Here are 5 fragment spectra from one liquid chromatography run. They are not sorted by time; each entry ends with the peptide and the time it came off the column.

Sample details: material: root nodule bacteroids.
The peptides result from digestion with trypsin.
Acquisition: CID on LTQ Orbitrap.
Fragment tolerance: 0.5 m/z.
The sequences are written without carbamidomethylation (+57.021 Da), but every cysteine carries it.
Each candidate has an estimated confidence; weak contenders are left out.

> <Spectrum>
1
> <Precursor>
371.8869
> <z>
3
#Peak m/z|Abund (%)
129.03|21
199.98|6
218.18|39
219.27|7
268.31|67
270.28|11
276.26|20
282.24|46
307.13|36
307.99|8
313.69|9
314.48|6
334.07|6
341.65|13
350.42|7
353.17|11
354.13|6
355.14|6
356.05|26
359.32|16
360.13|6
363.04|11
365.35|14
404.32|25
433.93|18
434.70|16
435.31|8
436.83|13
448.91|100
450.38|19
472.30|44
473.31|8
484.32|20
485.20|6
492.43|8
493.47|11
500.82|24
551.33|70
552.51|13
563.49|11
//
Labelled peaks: 218.18 y2 | 276.26 y5^2+ | 282.24 b5^2+ | 356.05 b6^2+ | 404.32 y4 | 436.83 y8^2+ | 448.91 b8^2+ | 450.38 b4 | 484.32 b9^2+ | 500.82 y9^2+ | 551.33 y5 | 552.51 y5 isotope | 563.49 b5
Peptide call: IKHAIFGEAK
Estimated confidence: confident
Elution time: 39.1 minutes

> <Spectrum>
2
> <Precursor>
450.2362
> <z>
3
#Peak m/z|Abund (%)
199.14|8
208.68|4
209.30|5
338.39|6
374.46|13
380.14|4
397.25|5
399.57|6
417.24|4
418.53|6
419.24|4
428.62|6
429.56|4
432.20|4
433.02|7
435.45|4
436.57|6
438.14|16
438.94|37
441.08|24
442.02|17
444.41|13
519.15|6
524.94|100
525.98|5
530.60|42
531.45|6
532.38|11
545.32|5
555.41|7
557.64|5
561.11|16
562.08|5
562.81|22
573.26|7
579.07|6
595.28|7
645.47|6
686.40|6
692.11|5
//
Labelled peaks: 417.24 y3 | 444.41 p-18^3+ | 530.60 y9^2+ | 532.38 y4 | 645.47 y5
Peptide call: CETSILIDNRK
Estimated confidence: confident
Elution time: 45.5 minutes

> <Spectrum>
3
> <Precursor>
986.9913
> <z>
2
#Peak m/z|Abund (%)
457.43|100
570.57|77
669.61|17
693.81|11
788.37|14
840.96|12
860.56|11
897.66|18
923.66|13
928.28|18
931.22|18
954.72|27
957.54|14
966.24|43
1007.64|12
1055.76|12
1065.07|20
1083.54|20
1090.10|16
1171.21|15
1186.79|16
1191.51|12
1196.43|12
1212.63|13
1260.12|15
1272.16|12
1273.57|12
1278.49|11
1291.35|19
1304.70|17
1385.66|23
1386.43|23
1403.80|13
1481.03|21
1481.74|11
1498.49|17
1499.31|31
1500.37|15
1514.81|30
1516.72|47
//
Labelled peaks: 457.43 y4 | 570.57 y5 | 669.61 y6 | 897.66 y8 | 954.72 y9 | 1083.54 y10 | 1191.51 b12 | 1304.70 b13 | 1385.66 b14-18 | 1403.80 b14 | 1514.81 y14 | 1516.72 b15
Peptide call: DGNTAFGNLEGDLVLPQGR
Estimated confidence: confident
Elution time: 77.0 minutes

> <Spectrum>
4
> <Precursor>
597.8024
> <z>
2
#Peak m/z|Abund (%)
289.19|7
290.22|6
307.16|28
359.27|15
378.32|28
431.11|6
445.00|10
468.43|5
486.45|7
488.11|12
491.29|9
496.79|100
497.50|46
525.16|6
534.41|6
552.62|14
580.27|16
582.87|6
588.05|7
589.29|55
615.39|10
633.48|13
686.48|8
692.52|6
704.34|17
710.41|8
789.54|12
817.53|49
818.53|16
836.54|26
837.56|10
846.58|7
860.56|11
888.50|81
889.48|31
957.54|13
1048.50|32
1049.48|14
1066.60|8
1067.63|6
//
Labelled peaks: 289.19 y2-18 | 307.16 y2 | 359.27 b3 | 378.32 y3 | 445.00 b8^2+ | 491.29 y4 | 496.79 y8^2+ | 589.29 p-18^2+ | 686.48 b6-18 | 704.34 b6 | 817.53 b7 | 818.53 b7 isotope | 836.54 y7 | 837.56 y7 isotope | 888.50 b8 | 889.48 b8 isotope | 1048.50 b9 | 1049.48 b9 isotope
Peptide call: SDRPTFIACK
Estimated confidence: confident
Elution time: 42.7 minutes

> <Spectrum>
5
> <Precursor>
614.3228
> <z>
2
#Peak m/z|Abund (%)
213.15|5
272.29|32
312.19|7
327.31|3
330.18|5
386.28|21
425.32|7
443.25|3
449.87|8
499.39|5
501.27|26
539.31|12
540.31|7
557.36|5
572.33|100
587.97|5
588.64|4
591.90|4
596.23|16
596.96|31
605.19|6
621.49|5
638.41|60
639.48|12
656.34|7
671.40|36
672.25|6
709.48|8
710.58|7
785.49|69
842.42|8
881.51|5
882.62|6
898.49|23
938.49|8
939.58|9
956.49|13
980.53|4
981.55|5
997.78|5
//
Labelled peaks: 213.15 b2-18 | 272.29 y2 | 312.19 b3-18 | 330.18 b3 | 386.28 y3 | 425.32 b4-18 | 443.25 b4 | 449.87 y8^2+ | 499.39 y9^2+ | 501.27 y4 | 539.31 b5-18 | 557.36 b5 | 572.33 y5 | 638.41 b6-18 | 639.48 b6-18 isotope | 656.34 b6 | 671.40 y6 | 672.25 y6 isotope | 709.48 b7-18 | 785.49 y7 | 842.42 b8 | 881.51 y8-17 | 898.49 y8 | 938.49 b9-18 | 939.58 b9-17 | 956.49 b9 | 980.53 y9-17
Peptide call: ETVLNVADNPR
Estimated confidence: confident
Elution time: 49.5 minutes